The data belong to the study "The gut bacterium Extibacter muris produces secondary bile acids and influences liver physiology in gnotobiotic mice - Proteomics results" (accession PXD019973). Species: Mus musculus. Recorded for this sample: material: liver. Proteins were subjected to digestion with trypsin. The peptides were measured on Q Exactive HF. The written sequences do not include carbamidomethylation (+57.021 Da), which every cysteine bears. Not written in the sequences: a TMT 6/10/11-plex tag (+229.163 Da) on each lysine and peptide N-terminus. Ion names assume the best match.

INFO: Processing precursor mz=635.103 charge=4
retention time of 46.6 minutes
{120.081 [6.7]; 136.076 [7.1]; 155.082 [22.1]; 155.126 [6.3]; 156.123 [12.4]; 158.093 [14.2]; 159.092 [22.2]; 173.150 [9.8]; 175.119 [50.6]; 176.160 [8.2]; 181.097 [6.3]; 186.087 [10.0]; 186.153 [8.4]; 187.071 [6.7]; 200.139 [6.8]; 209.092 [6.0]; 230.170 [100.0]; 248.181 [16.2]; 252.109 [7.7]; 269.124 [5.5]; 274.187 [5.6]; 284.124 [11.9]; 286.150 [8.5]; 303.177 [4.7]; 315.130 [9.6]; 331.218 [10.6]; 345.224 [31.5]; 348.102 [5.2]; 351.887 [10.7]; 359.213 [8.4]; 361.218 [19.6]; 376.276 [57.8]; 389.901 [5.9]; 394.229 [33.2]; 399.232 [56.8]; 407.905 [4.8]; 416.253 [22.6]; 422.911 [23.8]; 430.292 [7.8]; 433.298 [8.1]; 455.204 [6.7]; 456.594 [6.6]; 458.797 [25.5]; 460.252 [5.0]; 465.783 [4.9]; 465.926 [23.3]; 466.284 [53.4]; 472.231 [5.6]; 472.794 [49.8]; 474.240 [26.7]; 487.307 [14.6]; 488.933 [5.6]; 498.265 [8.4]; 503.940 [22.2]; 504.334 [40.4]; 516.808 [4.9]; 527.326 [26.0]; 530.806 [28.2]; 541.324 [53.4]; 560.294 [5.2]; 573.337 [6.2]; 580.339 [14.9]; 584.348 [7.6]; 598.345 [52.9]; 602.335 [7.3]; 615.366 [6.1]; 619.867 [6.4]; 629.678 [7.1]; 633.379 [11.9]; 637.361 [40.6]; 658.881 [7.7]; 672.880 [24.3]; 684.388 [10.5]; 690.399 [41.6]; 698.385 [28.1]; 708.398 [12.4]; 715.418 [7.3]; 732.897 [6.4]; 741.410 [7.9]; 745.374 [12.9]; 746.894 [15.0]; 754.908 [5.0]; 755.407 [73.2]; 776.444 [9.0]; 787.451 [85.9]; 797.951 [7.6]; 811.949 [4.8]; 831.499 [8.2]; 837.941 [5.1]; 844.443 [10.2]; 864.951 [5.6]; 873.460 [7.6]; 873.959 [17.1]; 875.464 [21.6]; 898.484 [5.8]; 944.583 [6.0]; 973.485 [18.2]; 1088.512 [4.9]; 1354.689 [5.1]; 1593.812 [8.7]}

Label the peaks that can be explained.
y1 +K at 376.276; y2 +Q at 504.334; y3 +E at 633.379; y4 +G at 690.399; y5 +P at 787.451; y5 2+ at 394.229; y12 at 1593.812; b1 +E at 359.213; b2 +D at 474.240; b3 +K at 831.499; b3 2+ at 416.253; b4 +I at 944.583; b4 2+ at 472.794; b5 2+ +H at 541.324; b5 3+ at 361.218; b6 2+ +N at 598.345; b6 3+ at 399.232; b7 3+ +A at 422.911; b8 2+ +E at 698.385; b8 3+ at 465.926; b9 2+ +N at 755.407; b9 3+ at 503.940; b10 2+ +I at 811.949; y2-NH3 at 487.307; y3-H2O at 615.366; y6-NH3 at 898.484; b9-NH3 2+ at 746.894; a1 at 331.218; internal PG at 155.082; internal NA-CO at 158.093; internal NA at 186.087; internal GE at 187.071; internal HN at 252.109; internal PGE at 284.124; internal NAE at 315.130; intact tag at 230.170

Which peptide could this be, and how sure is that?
{"EDKIHNAENIQPGEQK": "very high"}

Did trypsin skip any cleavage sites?
Missed cleavages: 1; C-terminal to K3.

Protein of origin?
Eukaryotic translation initiation factor 4 gamma 1 (Eif4g1, Q6NZJ6), residues 582 to 597.

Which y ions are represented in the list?
y1, y2, y3, y4, y5 and y12.

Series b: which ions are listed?
b1, b2, b3, b4, b5, b6, b7, b8, b9 and b10.